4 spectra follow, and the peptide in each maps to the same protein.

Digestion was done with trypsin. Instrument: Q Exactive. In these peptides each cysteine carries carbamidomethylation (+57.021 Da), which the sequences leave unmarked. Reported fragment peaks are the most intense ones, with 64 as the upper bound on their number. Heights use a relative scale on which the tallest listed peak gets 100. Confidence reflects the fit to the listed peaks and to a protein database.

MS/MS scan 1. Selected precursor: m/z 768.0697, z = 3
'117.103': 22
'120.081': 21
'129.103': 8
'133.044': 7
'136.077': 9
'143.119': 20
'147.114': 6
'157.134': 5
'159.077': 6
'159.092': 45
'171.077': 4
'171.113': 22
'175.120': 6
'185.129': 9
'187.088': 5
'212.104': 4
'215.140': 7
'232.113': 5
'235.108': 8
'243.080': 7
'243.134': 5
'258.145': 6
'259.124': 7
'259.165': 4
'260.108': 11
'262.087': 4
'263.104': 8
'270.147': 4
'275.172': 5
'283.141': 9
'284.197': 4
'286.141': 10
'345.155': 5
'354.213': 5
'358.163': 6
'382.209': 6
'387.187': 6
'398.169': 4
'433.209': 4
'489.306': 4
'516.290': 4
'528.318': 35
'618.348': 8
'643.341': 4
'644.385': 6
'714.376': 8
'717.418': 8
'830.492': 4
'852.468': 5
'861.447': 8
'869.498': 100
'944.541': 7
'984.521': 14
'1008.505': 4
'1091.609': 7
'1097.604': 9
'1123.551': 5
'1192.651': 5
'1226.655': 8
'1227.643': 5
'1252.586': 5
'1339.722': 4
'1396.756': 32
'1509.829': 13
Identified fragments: 175.120 is y1 +R, 516.290 is y4 +NNI, 644.385 is y5 +K, 869.498 is y7 +PQ, 984.521 is y8 +D, 1097.604 is y9 +I, 1226.655 is y10 +E, 1339.722 is y11 +L, 1396.756 is y12 +G, 1509.829 is y13 +L, 260.108 is b2 +VC, 852.468 is y7-NH3, 232.113 is a2, 284.197 is internal-LGL, 286.141 is internal-GLD, 354.213 is internal-PQK, 358.163 is internal-EID, 387.187 is internal-TGLD, 433.209 is internal-GLDF, 120.081 is imm. F, 133.044 is imm. C(cam)
Rank 1: VCTGLDFLGLEIDPQKNNIR, 99%
Probably co-isolated: TGWTFNLVETIQK [z=2] - 147.114 is y1, 159.077 is b2, 275.172 is y2, 345.155 is b3, 489.306 is y4, 618.348 is y5, 717.418 is y6, 944.541 is y8, 1091.609 is y9

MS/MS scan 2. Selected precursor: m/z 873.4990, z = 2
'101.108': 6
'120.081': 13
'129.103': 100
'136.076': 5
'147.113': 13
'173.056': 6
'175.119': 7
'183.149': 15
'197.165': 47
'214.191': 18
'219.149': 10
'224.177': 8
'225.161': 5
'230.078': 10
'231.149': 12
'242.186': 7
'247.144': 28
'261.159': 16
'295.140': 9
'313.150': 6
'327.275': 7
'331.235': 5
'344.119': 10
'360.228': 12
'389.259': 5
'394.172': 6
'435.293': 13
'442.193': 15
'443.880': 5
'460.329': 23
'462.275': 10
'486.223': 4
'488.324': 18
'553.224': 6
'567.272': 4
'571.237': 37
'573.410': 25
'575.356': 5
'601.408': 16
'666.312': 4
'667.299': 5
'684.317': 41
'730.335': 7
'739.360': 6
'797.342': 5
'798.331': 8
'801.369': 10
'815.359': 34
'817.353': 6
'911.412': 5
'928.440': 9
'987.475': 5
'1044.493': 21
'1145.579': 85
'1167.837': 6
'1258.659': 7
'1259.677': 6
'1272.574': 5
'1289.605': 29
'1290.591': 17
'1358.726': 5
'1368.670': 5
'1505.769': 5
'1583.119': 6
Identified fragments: 147.113 is y1 +K, 331.235 is y3 +IA, 462.275 is y4 +M, 575.356 is y5 +L, 1145.579 is y10, 1258.659 is y11 +I, 242.186 is b2 +KI, 389.259 is b3 +F, 488.324 is b4 +V, 601.408 is b5 +I, 129.103 is y1-H2O, 224.177 is b2-H2O, 225.161 is b2-NH3, 101.108 is a1, 214.191 is a2, 460.329 is a4, 573.410 is a5, 295.140 is internal-PTN-H2O, 313.150 is internal-PTN, 360.228 is internal-IFV, 442.193 is internal-PTNE, 486.223 is internal-NEEL, 571.237 is internal-PTNEE, 684.317 is internal-PTNEEL, 120.081 is imm. F
Rank 1: KIFVIPTNEELMIAK, 99%

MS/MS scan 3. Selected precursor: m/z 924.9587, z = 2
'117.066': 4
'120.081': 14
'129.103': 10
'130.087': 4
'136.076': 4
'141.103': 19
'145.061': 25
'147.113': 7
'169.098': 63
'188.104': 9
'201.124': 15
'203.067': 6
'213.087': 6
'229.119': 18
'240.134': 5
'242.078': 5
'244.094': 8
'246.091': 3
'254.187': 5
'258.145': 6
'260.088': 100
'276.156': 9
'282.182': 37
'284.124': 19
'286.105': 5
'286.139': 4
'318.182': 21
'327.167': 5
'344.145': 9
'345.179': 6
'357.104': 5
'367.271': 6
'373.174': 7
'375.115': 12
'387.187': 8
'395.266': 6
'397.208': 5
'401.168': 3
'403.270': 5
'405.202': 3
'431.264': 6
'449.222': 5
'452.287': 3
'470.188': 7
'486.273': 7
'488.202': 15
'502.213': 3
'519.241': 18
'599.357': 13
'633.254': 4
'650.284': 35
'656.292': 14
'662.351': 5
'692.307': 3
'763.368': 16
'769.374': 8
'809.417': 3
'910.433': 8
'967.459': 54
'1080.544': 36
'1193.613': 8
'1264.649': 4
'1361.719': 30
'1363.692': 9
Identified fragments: 147.113 is y1 +K, 276.156 is y2 +E, 405.202 is y3 +E, 519.241 is y4 +N, 650.284 is y5 +M, 763.368 is y6 +I, 910.433 is y7 +F, 967.459 is y8 +G, 1080.544 is y9 +I, 1193.613 is y10 +I, 1264.649 is y11 +A, 1361.719 is y12 +P, 145.061 is b2 +SG, 260.088 is b3 +D, 373.174 is b4 +L, 488.202 is b5 +D, 656.292 is b7 +PA, 769.374 is b8 +I, 129.103 is y1-H2O, 130.087 is y1-NH3, 258.145 is y2-H2O, 387.187 is y3-H2O, 502.213 is y4-NH3, 633.254 is y5-NH3, 242.078 is b3-H2O, 470.188 is b5-H2O, 117.066 is a2, 345.179 is a4, 141.103 is internal-PA-CO, 169.098 is internal-PA, 201.124 is internal-DL-CO, 213.087 is internal-DP, 229.119 is internal-DL, 244.094 is internal-NE, 246.091 is internal-MN, 282.182 is internal-PAI, 284.124 is internal-DPA, 286.139 is internal-GDL, 318.182 is internal-IGF, 344.145 is internal-DLD, 395.266 is internal-PAII, 397.208 is internal-LDPA, 401.168 is internal-GDLD, 431.264 is internal-IIGF, 449.222 is internal-GFIM, 452.287 is internal-PAIIG, 599.357 is internal-PAIIGF, 120.081 is imm. F
Rank 1: SGDLDPAIIGFIMNEEK, 99%

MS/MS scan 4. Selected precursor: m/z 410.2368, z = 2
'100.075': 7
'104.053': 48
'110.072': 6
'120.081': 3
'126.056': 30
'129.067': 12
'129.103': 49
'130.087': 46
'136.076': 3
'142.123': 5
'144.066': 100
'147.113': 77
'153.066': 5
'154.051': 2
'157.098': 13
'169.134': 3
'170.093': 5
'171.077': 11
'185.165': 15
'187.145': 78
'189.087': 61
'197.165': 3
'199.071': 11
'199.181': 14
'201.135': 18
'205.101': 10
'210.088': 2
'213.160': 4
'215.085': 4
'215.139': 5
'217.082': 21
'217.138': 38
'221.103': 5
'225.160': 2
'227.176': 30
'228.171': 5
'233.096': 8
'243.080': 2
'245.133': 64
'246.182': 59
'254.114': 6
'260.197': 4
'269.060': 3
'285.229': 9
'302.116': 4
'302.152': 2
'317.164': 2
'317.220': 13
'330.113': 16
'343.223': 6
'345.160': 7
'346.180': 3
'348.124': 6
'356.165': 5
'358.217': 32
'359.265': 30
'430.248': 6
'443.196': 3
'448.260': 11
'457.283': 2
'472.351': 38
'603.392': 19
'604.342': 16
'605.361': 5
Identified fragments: 147.113 is y1 +K, 246.182 is y2 +V, 359.265 is y3 +L, 472.351 is y4 +L, 603.392 is y5 +M, 217.082 is b2 +DT, 348.124 is b3 +M, 129.103 is y1-H2O, 130.087 is y1-NH3, 228.171 is y2-H2O, 199.071 is b2-H2O, 330.113 is b3-H2O, 443.196 is b4-H2O, 189.087 is a2, 346.180 is internal-TML, 358.217 is internal-MLL, 457.283 is internal-MLLV, 104.053 is imm. M
Rank 1: DTMLLVK, 99%

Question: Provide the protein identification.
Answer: Acetate kinase (ackA, A0A0B7H073, Treponema phagedenis).

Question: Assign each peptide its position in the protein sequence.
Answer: SGDLDPAIIGFIMNEEK (241-257), VCTGLDFLGLEIDPQKNNIR (342-361), KIFVIPTNEELMIAK (375-389), DTMLLVK (390-396).

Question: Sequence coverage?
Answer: 59 of 396 residues (15%).